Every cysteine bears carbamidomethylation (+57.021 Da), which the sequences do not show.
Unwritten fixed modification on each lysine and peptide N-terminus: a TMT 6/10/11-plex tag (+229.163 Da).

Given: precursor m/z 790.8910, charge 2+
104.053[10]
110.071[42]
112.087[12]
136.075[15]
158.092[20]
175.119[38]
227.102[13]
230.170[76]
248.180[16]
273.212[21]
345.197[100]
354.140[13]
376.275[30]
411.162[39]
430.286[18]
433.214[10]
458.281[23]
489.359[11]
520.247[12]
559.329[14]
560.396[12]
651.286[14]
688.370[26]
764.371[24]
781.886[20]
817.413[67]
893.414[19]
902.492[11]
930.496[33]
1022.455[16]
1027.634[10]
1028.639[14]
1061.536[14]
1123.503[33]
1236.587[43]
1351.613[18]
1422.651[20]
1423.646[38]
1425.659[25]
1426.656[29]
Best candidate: DITEEIMSGGGSR (confident, 99%)
Theoretical neutral mass: 1579.7715 Da | Precursor error: -2.5 ppm | Intensity explained: 63% | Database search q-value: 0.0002 | Source protein: Eukaryotic translation initiation factor 4 gamma 3 (Eif4g3, Q80XI3) | Taxon: Mus musculus | Precursor neutral mass: 1579.767 Da | Order not shown by the fragments: G9-S12
Annotation: 104.053 M immonium; 112.087 R-NH3 immonium; 158.092 y1-NH3; 175.119 y1; 230.170 tag ion; 345.197 b1; 430.286 a2; 433.214 y5; 458.281 b2; 520.247 y6; 559.329 b3; 651.286 y7; 688.370 b4; 764.371 y8; 781.886 p-H2O 2+; 817.413 b5; 893.414 y9; 930.496 b6; 1022.455 y10; 1061.536 b7; 1123.503 y11; 1236.587 y12

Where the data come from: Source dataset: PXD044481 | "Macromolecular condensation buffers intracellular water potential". Species sampled: Mus musculus. Lysis in urea, Lys-C/trypsin digestion, TMT10plex labelling, pooled, basic pH reverse-phase fractionation into 18 fractions, nanoLC-MS/MS on Q Exactive Plus, data-dependent acquisition. Experimental condition: material: primary lung fibroblasts; tmt channels: control, hypoosmotic, hyperosmotic, low temperature, high temperature (duplicates) mixed in one run. Peptides were generated by digestion with trypsin. Fragmentation: HCD.